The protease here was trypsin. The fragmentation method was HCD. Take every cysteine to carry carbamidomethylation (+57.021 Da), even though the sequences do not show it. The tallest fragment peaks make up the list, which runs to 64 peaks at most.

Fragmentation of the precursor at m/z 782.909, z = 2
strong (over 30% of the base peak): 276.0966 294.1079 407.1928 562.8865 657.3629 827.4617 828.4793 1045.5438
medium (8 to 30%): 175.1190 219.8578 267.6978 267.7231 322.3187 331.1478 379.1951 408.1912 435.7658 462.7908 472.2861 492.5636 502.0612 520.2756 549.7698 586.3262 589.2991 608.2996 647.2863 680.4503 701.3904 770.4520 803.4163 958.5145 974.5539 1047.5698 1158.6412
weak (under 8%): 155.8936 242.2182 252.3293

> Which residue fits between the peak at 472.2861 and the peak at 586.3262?
The spacing of 114.0401 matches asparagine (N), whose residue mass is 114.0429.

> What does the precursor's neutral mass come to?
Neutral mass = 2 × (m/z − 1.00728) = 1563.803 Da.

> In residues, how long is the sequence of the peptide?
14 amino acid residues.

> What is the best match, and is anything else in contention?
- [Carbamyl]-SYLLSMGIANPVTR | 99%

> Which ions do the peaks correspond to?
m/z 175.1190: y1
m/z 276.0966: b2-H2O
m/z 294.1079: b2
m/z 379.1951: a3
m/z 407.1928: b3
m/z 472.2861: y4
m/z 520.2756: b4
m/z 586.3262: y5
m/z 589.2991: b5-H2O
m/z 657.3629: y6
m/z 770.4520: y7
m/z 827.4617: y8
m/z 958.5145: y9
m/z 1045.5438: y10
m/z 1158.6412: y11